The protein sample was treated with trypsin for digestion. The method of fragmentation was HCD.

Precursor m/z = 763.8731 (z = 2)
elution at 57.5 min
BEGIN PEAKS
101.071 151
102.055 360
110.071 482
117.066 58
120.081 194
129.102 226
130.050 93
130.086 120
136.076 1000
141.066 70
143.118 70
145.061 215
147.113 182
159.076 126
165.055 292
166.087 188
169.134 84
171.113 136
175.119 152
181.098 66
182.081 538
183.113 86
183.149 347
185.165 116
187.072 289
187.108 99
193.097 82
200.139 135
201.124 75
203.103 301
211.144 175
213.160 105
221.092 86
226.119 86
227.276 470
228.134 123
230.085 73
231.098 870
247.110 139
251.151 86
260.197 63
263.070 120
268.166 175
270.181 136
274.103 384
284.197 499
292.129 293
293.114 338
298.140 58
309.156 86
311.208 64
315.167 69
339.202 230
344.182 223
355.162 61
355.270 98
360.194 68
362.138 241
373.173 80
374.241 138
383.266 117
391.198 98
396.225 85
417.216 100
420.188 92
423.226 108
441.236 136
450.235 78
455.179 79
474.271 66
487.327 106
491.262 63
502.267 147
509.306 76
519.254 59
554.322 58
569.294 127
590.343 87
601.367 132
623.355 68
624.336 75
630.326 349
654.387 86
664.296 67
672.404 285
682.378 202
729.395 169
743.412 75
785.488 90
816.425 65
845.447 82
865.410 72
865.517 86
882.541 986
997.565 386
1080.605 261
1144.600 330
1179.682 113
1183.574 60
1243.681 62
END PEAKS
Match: TELPIGAYQVSGEY (0.75) / TELPLGAYQVSGEY (0.20)
Leucine and isoleucine cannot be told apart here.
Measured neutral mass: 1525.732 Da
Interpreted peaks for the leading candidate:
Imm-Q	101.071
Imm-E	102.055
Imm-Y	136.076
y(1)	182.081
a(2)	203.103
b(2)	231.098
internal-PIG	268.166
internal-SGE	274.103
internal-GAY	292.129
y(2)-H2O	293.114
internal-QVS	315.167
internal-PIGA	339.202
b(3)	344.182
internal-VSGE	373.173
internal-YQV	391.198
internal-GAYQ	420.188
b(4)-H2O	423.226
b(4)	441.236
y(4)	455.179
internal-PIGAY	502.267
b(5)	554.322
internal-PIGAYQ	630.326
a(7)	654.387
y(6)-H2O	664.296
b(7)	682.378
b(8)	845.447
y(11)	1183.574